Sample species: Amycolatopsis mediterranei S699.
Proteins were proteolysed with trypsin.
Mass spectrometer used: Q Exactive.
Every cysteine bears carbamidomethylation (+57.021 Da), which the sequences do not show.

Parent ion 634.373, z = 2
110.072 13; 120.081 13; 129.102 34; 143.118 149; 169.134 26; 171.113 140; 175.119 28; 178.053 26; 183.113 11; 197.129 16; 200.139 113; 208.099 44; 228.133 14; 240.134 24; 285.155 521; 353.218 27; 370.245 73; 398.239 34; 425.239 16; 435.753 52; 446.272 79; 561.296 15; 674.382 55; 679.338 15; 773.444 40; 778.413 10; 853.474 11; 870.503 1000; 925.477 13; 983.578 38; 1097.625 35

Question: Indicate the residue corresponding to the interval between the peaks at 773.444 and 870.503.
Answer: It works out to 97.059, which fits proline (P) (residue mass 97.053).

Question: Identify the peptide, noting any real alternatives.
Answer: GINIPVIDVATR
Probability correct: 99%

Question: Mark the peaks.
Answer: 175.119 [y1+] | 446.272 [y4+] | 561.296 [y5+] | 674.382 [y6+] | 773.444 [y7+] | 870.503 [y8+] | 435.753 [y8++] | 983.578 [y9+] | 1097.625 [y10+] | 171.113 [b2+] | 285.155 [b3+] | 398.239 [b4+] | 853.474 [y8-NH3+] | 143.118 [a2+] | 370.245 [a4+] | 169.134 [int PV-CO] | 197.129 [int PV] | 200.139 [int IN-CO] | 228.133 [int IN] | 425.239 [int PVID]

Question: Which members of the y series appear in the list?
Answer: y1, y4, y5, y6, y7, y8, y9 and y10.

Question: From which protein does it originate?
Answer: Carbamoyl phosphate synthase small chain (carA, A0A9R0NVA0), residues 281 to 292.

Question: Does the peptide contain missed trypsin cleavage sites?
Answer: No missed cleavages.

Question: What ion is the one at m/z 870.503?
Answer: You are looking at y8+ at m/z 870.503, which corresponds to the last 8 residues (PVIDVATR), charge 1+.